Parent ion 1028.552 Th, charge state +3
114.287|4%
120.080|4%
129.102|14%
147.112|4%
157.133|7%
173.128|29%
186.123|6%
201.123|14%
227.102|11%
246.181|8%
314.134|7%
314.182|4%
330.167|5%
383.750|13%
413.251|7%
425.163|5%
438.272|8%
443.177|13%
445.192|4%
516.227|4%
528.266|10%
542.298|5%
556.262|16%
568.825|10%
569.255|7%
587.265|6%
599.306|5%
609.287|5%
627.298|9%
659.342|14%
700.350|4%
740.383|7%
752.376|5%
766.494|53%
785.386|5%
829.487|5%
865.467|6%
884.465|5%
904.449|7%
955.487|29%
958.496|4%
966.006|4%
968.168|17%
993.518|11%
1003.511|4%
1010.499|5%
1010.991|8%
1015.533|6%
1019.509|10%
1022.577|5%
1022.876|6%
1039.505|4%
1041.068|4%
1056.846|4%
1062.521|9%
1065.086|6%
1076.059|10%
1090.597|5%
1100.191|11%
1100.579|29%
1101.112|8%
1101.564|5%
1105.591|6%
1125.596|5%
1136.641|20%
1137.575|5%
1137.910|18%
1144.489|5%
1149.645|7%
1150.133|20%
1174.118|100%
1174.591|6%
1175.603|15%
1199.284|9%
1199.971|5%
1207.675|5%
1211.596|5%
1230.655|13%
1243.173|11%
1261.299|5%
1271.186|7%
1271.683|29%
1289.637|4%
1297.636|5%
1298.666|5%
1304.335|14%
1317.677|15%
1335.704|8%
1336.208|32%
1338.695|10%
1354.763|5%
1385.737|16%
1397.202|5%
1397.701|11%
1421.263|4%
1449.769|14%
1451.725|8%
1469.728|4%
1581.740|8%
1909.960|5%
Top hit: GKGAVEGWVAVVRPGN[Deamidated]ILFEVGGVTESQAR (80%)
Precursor neutral mass: 3082.634 Da
Fragment ions: 120.080 -> Imm-F, 186.123 -> b2, 314.182 -> b4, 330.167 -> VTE internal, 413.251 -> b5, 542.298 -> b6, 599.306 -> b7, 785.386 -> b8, 884.465 -> b9, 904.449 -> y9, 955.487 -> b10, 966.006 -> y18 2+, 1003.511 -> y10, 1015.533 -> y19 2+, 1022.876 -> precursor-NH3 3+, 1041.068 -> b20 2+, 1065.086 -> y20 2+, 1090.597 -> b21 2+, 1100.579 -> y21 2+, 1150.133 -> y22 2+, 1243.173 -> y23 2+, 1271.683 -> y24 2+, 1336.208 -> y25 2+, 1385.737 -> y26 2+, 1421.263 -> y27 2+, 1449.769 -> y28 2+

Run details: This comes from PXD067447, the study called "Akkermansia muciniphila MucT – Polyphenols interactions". Sampled organism(s): Akkermansia muciniphila ATCC BAA-835. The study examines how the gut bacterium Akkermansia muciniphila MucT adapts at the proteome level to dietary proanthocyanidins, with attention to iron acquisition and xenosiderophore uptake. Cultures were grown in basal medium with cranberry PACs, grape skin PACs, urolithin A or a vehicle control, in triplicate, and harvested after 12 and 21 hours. Recorded for this sample: strain: MucT (ATCC BAA-835); material: cells; medium: basal medium; treatment: vehicle control; time: 12 h. The digesting enzyme was trypsin. Tandem mass spectra were obtained on Orbitrap Exploris 480 by means of HCD fragmentation.